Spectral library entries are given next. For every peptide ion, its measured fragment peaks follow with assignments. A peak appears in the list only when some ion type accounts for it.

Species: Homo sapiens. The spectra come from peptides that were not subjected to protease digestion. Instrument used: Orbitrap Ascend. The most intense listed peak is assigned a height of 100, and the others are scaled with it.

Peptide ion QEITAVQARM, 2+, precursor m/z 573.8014
230.114,11(a_2) 240.098,22(b_2-H2O) 241.082,6(b_2-NH3) 258.108,19(b_2) 354.166,5(b_3-NH3) 371.193,8(b_3)
377.197,11(y_3) 455.212,11(b_4-NH3) 499.276,6(b_9^2) 505.257,30(y_4) 604.324,46(y_5) 675.361,55(y_6)
776.409,100(y_7) 889.492,80(y_8)
ID confidence: 0.99

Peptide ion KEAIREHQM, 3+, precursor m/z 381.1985
110.071,22(imm. H) 150.059,16(y_1) 213.124,9(b_4-NH3^2) 240.135,4(b_2-H2O) 241.119,8(b_2-NH3) 260.106,30(y_2-H2O)
261.091,16(y_2-NH3) 278.118,4(y_2) 312.156,4(b_3-NH3) 470.272,10(EAIR internal) 488.254,4(b_8-NH3^2) 498.240,7(y_8-H2O^2)
683.294,7(y_5-NH3) 813.408,4(y_6) 836.475,32(a_7) 847.446,34(b_7-NH3) 864.461,68(b_7) 867.411,20(y_7-NH3)
884.441,14(y_7) 975.502,13(b_8-NH3) 996.458,100(y_8-NH3) 1013.485,26(y_8)
ID confidence: 0.99

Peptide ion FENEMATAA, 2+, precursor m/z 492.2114
120.081,87(imm. F) 161.092,59(y_2) 249.124,45(a_2) 277.120,28(b_2) 391.161,23(b_3) 520.204,76(b_4)
634.216,19(b_5-NH3) 651.244,53(b_5) 722.280,38(b_6) 805.322,100(b_7-H2O)
ID confidence: 0.99

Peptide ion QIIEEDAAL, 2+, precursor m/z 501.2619
132.102,100(y_1) 203.139,48(y_2) 214.155,19(a_2) 224.140,7(b_2-H2O) 242.150,18(b_2) 258.109,10(DAA internal)
338.208,8(b_3-NH3) 355.234,12(b_3) 356.110,15(EED-H2O internal) 372.175,9(IEE internal) 374.119,16(EED internal) 445.157,8(EEDA internal)
467.250,9(b_4-NH3) 484.277,19(b_4) 487.205,16(IEED internal) 613.319,8(b_5) 710.334,55(b_6-H2O) 728.347,75(b_6)
781.371,43(b_7-H2O) 799.383,51(b_7) 852.412,12(b_8-H2O)
ID confidence: 0.99

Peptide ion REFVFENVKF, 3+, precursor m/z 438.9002
120.081,100(imm. F) 286.151,17(b_2) 294.182,28(y_2) 391.161,9(FEN internal) 405.225,21(a_3) 433.220,71(b_3)
504.293,45(a_4) 507.295,8(y_4) 532.288,95(b_4) 618.322,8(y_5-H2O) 636.331,6(y_5) 651.364,7(a_5)
679.360,26(b_5) 783.404,12(y_6) 922.439,6(b_7)
ID confidence: 0.99

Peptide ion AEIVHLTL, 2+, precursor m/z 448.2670
110.071,19(imm. H) 132.102,21(y_1) 173.092,100(a_2) 201.087,45(b_2) 215.139,7(y_2-H2O) 223.155,9(HL-CO internal)
233.149,9(y_2) 237.135,20(VH internal) 251.151,33(HL internal) 314.172,4(b_3) 350.219,96(IVH internal) 352.198,11(HLT internal)
451.266,11(VHLT internal) 463.303,36(IVHL internal) 465.282,14(y_4-H2O) 479.263,9(EIVH internal) 483.293,32(y_4) 522.305,7(a_5)
550.301,13(b_5) 564.351,39(y_5-H2O) 582.362,22(y_5) 635.389,4(a_6) 663.390,12(b_6) 677.434,14(y_6-H2O)
695.447,49(y_6) 746.419,10(b_7-H2O) 764.428,13(b_7) 806.474,6(y_7-H2O) 824.483,14(y_7)
ID confidence: 0.98